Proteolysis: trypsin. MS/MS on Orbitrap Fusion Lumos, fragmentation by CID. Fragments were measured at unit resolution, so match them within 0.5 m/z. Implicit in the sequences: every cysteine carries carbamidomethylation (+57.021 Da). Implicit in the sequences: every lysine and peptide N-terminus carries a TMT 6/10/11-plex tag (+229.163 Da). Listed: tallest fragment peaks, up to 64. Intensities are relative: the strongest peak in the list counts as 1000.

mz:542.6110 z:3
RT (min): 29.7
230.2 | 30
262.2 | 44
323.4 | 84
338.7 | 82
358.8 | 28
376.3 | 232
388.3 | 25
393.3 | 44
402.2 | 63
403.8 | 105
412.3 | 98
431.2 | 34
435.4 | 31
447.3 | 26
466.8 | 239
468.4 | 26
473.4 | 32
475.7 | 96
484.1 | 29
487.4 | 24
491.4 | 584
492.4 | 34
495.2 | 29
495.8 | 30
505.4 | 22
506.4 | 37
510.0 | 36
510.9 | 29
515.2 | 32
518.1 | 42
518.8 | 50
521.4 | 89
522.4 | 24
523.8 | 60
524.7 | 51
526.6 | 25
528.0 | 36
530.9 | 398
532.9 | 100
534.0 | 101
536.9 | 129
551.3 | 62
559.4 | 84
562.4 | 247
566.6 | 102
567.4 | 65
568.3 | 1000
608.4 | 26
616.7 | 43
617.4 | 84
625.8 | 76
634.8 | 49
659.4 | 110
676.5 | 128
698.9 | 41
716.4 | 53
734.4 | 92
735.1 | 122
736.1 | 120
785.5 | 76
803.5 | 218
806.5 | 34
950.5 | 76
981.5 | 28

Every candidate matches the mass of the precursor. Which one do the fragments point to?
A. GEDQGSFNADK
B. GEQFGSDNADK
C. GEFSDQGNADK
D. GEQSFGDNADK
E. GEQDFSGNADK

Result: A, GEDQGSFNADK. Compare the matched b and y ions: 12 for A, 7 for B, 7 for C, 6 for D and 9 for E.

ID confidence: 99%
Fragment matches: b9++ (568.3), y2 (491.4), y3 (562.4), b7-H2O++ (466.8), y1 (376.3), b6 (803.5), prec-H2O+++ (536.9), y4 (676.5), b4 (659.4), b8++ (532.9), y5++ (412.3), b9-H2O++ (559.4), y4++ (338.7), b10++ (625.8), b6-H2O (785.5), b7 (950.5), b6++ (402.2), b5 (716.4), y2 isotope (492.4), y2-H2O (473.4), b5++ (358.8), a2 (388.3)